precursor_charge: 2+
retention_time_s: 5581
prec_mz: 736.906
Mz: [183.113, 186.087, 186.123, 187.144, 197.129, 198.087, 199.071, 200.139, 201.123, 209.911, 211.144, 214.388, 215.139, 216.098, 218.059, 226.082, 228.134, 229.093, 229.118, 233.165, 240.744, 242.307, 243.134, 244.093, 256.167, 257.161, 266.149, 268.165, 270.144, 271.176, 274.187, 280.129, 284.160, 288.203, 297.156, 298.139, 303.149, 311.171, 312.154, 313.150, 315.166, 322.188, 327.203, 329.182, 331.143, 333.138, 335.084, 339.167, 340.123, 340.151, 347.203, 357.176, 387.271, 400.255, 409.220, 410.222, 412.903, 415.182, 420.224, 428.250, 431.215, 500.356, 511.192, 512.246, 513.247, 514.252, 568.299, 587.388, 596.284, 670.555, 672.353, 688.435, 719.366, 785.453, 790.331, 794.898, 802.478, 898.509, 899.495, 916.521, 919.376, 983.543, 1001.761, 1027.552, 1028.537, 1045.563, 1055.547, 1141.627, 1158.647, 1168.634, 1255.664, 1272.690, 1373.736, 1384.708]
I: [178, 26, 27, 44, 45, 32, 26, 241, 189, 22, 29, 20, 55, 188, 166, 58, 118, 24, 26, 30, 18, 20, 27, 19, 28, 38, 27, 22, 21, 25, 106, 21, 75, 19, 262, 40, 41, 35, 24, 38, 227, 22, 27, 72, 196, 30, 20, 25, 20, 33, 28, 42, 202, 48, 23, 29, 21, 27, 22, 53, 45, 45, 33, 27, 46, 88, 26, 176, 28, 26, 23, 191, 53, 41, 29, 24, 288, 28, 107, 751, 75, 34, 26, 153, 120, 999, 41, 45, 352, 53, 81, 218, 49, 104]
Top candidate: VTNLENNTSIIVR, 99%
Monoisotopic mass: 1471.7995 Da
Bond coverage: 11 of 12
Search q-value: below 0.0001
Species: Chlorobaculum tepidum
Neutral mass: 1471.797 Da
Order taken from the database: V12-R13
Marked peaks:
1045.563: y9
916.521: y8
1158.647: y10
802.478: y7
297.156: b3-H2O
200.139: internal NL-CO
315.166: b3
1272.690: y11
387.271: y3
688.435: y6
201.123: b2
216.098: internal TN
183.113: b2-H2O
587.388: y5
1027.552: y9-H2O
1028.537: y9-NH3
228.134: internal NL
899.495: y8-NH3
274.187: y2
1255.664: y11-NH3
329.182: internal TNL
226.082: internal EN-H2O
215.139: internal LE-CO
428.250: b4
1373.736: y12
400.255: a4
500.356: y4
1141.627: y10-NH3
357.176: internal NLE
785.453: y7-NH3
298.139: b3-NH3
257.161: y2-NH3
311.171: internal TNL-H2O
198.087: internal TN-H2O
898.509: y8-H2O
243.134: internal LE
339.167: internal NLE-H2O
229.093: internal NN
244.093: internal EN

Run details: Derived from Chlorobaculum tepidum TLS. Experimental condition: material: whole cell lysate; time: 40 hours post incubation. Digested with trypsin. The data were collected using HCD fragmentation.